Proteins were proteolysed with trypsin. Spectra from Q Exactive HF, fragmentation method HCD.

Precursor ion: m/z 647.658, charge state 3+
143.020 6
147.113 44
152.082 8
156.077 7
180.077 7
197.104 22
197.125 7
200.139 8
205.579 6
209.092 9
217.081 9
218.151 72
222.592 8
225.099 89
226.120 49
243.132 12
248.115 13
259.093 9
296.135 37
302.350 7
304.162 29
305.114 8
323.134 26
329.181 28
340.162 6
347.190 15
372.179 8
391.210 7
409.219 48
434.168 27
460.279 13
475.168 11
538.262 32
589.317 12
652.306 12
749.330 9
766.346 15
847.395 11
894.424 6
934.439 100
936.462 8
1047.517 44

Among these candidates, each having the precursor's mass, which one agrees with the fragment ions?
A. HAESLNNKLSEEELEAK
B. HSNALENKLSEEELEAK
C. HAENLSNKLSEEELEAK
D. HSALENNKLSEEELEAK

Result: D, HSALENNKLSEEELEAK. Compare the matched b and y ions: 11 for A, 11 for B, 10 for C and 14 for D.

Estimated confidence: 99%
Annotation:
m/z 147.11: y1
m/z 197.10: a2
m/z 200.14: y2-18
m/z 217.08: internal SE
m/z 218.15: y2
m/z 225.10: b2
m/z 243.13: internal LE
m/z 259.09: internal EE
m/z 296.14: b3
m/z 329.18: y3-18
m/z 347.19: y3
m/z 372.18: internal EEL
m/z 391.21: b4-18
m/z 409.22: b4
m/z 460.28: y4
m/z 475.17: internal SEEE
m/z 538.26: b5
m/z 589.32: y5
m/z 652.31: b6
m/z 749.33: b7-17
m/z 766.35: b7
m/z 847.40: y7
m/z 934.44: y8
m/z 1047.52: y9